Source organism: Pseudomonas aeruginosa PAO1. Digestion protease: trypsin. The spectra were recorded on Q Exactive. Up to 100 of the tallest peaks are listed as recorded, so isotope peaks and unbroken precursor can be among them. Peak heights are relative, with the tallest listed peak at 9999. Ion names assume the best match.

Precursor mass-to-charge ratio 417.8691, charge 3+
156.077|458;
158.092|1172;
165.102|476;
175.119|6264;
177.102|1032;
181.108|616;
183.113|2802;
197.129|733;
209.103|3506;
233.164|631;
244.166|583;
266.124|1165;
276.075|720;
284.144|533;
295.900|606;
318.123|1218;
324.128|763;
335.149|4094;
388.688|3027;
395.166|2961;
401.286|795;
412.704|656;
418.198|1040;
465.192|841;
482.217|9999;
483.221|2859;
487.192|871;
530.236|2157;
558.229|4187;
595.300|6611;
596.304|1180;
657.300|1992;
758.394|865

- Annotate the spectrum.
  175.119  y1 +R
335.149  y2 +C(+57.02)
482.217  y3 +F
595.300  y4 +L
209.103  b2 +AH
266.124  b3 +G
395.166  b4 +E
558.229  b5 +Y
657.300  b6 +V
158.092  y1-NH3
318.123  y2-NH3
465.192  y3-NH3
530.236  b9-H2O^2+
181.108  a2
324.128  int(HGE)
487.192  int(HGEY)
483.221  y3 isotope
596.304  y4 isotope

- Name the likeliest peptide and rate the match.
  AHGEYVLFC(+57.02)R (99%)

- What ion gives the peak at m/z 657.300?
  Peak at m/z 657.300, assigned b6: the first 6 residues (AHGEYV), charge 1+.